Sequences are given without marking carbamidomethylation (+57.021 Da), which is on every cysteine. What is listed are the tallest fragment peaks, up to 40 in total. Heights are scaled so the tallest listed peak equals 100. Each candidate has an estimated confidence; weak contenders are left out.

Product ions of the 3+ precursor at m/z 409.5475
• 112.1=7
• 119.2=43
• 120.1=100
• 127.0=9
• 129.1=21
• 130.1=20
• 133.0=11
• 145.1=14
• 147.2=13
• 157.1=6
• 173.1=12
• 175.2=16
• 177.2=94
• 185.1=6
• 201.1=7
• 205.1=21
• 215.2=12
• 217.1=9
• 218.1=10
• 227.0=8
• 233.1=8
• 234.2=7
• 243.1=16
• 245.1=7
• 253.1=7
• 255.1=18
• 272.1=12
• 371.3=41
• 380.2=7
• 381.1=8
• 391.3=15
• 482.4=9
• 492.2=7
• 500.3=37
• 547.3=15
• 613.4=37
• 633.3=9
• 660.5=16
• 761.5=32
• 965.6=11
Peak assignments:
ion	m/z
y_1+	147.2
y_3+	391.3
y_4+	547.3
y_5+	660.5
y_6+	761.5
y_6++	381.1
y_8+	965.6
y_1-H2O+	129.1
b_2-NH3+	245.1
F immonium	120.1
Best candidate: TCGFTLRPFK
Confidence in the match: confident, 99%
Elemental formula: C56H87N15O14S | Error: -5.8 ppm | Intensity explained: 31% | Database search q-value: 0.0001 | Protein match: Uncharacterized protein (AB1Y20_010715, A0AB34ISY0) | Location: 84-93 | Protein's organism: Prymnesium parvum | Neutral mass: 1225.621 Da | Order not shown by the fragments: T1-C2, G3-F4, P8-F9

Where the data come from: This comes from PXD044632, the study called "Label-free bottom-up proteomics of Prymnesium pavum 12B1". The sample is from Prymnesium parvum. Sample conditions: strain: 12B1; material: lyophilized cell pellet; extract: tryptic peptides (urea/SDS lysate). Proteolysis: trypsin. MS/MS on Orbitrap Fusion, fragmentation by HCD. Fragment masses are of low resolution, good to about 0.5 m/z.